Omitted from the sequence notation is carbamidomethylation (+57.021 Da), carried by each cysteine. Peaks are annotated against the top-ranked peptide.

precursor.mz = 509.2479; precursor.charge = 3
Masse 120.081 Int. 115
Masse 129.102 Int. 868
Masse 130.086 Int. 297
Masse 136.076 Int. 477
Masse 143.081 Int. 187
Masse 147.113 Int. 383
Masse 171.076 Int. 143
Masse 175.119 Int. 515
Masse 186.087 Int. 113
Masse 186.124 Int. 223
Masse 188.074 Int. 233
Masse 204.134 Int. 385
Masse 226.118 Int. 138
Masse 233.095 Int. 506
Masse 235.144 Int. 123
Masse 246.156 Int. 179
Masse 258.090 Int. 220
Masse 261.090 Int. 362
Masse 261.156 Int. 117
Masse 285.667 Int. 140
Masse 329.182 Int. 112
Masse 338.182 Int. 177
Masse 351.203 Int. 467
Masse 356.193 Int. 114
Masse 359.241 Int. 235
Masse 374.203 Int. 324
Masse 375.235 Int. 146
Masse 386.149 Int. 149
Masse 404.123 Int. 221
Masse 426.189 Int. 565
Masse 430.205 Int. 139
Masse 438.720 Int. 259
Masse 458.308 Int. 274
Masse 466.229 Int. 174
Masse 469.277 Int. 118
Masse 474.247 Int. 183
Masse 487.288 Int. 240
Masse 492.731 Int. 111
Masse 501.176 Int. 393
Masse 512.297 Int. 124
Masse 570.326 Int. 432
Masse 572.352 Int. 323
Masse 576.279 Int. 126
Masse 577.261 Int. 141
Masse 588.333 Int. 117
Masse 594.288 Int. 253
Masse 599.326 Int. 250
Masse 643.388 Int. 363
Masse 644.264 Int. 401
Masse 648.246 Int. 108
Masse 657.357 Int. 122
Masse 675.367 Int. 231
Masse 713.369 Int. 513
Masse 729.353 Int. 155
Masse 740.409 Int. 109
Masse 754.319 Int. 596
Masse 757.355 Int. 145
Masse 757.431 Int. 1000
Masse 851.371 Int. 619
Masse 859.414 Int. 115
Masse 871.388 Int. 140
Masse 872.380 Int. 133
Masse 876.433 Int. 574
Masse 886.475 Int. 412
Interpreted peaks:
147.113: y1
204.134: y2
351.203: y3
466.229: y4
594.288: y5
754.319: y6
851.371: y7
426.189: y7^2+
186.124: b2
374.203: b4
487.288: b5
588.333: b6
675.367: b7
129.102: y1-H2O
130.086: y1-NH3
576.279: y5-H2O
577.261: y5-NH3
356.193: b4-H2O
469.277: b5-H2O
235.144: b5-H2O^2+
570.326: b6-H2O
285.667: b6-H2O^2+
657.357: b7-H2O
329.182: b7-H2O^2+
386.149: int. PCQ
404.123: int. CQD
501.176: int. PCQD
648.246: int. PCQDF
120.081: F immonium
Sequence: KGSTLTSPCQDFGK, 99%
Modifications: only the fixed ones; Protein: Pleckstrin (PLEK, P08567); Taxon: Homo sapiens; Neutral mass: 1524.722 Da; Residues whose order the peaks leave open: K1-G2, S3-T4

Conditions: The sample was sourced from Homo sapiens. Fragmentation was done with HCD.